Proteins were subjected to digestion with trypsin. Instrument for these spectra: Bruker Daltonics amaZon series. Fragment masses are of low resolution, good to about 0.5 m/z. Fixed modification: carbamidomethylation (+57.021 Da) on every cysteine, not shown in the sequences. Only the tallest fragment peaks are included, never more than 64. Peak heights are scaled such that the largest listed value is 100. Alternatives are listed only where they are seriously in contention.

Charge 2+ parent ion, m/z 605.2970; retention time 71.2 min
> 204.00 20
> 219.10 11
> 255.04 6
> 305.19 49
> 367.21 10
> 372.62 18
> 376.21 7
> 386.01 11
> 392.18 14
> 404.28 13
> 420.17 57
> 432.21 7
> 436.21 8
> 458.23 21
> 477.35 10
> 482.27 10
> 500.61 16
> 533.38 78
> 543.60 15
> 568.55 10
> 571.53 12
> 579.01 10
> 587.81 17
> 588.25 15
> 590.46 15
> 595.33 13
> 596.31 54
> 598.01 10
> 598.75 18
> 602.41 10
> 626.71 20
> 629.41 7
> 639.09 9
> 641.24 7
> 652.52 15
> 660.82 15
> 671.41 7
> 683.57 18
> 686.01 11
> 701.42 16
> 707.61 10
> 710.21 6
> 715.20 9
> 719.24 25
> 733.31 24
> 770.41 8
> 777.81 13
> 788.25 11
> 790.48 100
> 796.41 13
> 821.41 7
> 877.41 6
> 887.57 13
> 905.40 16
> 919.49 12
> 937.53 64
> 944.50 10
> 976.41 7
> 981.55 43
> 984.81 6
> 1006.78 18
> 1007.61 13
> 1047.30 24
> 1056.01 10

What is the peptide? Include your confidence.
SGQFGELSVTGK, confident

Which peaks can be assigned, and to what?
y8 790.48
y10^2 533.38
y9 937.53
b4 420.17
parent-H2O^2 596.31
y3 305.19
b7 719.24
y7 733.31
y2 204.00
b9 905.40
b7-H2O 701.42
b6-H2O 588.25
a4 392.18
y4 404.28
y9-H2O 919.49
b8-H2O 788.25
b5 477.35
y7^2 367.21
a9 877.41
b3-H2O 255.04